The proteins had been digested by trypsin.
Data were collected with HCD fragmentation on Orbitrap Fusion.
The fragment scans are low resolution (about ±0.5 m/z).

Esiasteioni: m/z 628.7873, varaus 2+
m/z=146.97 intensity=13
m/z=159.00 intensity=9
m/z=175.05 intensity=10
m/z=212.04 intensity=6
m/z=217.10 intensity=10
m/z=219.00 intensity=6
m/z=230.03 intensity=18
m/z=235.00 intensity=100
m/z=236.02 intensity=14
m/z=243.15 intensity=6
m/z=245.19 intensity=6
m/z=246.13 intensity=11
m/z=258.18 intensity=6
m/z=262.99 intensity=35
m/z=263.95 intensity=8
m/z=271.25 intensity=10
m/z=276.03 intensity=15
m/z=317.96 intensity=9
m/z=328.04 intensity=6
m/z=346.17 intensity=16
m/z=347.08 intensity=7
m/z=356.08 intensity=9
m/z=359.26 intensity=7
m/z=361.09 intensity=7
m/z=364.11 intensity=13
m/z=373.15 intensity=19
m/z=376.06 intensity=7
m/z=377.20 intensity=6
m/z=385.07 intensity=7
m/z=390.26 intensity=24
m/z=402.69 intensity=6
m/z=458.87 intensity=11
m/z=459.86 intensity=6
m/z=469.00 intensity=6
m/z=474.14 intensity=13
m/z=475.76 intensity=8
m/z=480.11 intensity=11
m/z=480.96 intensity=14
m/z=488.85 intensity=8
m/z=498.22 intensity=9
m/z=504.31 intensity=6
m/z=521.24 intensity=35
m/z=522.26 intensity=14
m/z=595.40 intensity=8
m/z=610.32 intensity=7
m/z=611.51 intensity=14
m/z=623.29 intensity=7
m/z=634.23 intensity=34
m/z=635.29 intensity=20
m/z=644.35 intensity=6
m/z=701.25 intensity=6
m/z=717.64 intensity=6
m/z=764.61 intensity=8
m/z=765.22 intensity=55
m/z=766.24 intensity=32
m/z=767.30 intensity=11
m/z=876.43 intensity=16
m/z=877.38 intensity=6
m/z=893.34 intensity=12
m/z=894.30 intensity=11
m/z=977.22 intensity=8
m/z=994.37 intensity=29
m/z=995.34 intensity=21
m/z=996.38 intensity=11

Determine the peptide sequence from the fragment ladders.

The neutral mass is 1255.560 Da for the 2+ precursor at m/z 628.7873.

The y series goes from the C-terminus, and its starting value is water plus a proton (19.018):
y1 146.97: +127.95 = K/Q
y2 276.03: +129.06 = E
y4 521.24: +245.21 = perhaps M + N (order unknown)
y5 634.23: +112.99 = L/I
y6 765.22: +130.99 = M
y7 893.34: +128.12 = K/Q
y8 994.37: +101.03 = T
From the final y ion to the whole peptide (MH+): 262.20 = perhaps D + F, or D + M(+15.99), or M + M, or V + Y (order unknown)

b ladder, starting at 1.007 for a proton, read from the N-terminus:
b2 262.99: +261.98 = perhaps D + F, or D + M(+15.99), or M + M, or V + Y (order unknown)
b3 364.11: +101.12 = T
b5 623.29: +259.18 = perhaps C(+57.02) + V, or K/Q + M (order unknown)

So far the sequence reads <gap 261.98>T(K/Q)ML<gap 245.21>E(K/Q), with masses in place of the unread parts. L stands for leucine or isoleucine, which have the same mass.

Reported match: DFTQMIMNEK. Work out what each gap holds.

Gap 261.98 -> DF (262.095)
Gap 245.21 -> MN (245.083)
The peptide's calculated mass is 1255.558 Da.

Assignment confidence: 99%
Ion assignments: 146.97: y1+; 235.00: a2+; 262.99: b2+; 276.03: y2+; 346.17: b3-H2O+; 364.11: b3+; 373.15: y3-NH3+; 474.14: b4-H2O+; 521.24: y4+; 522.26: y4+ isotope; 623.29: b5+; 634.23: y5+; 765.22: y6+; 766.24: y6+ isotope; 893.34: y7+; 994.37: y8+; 995.34: y8+ isotope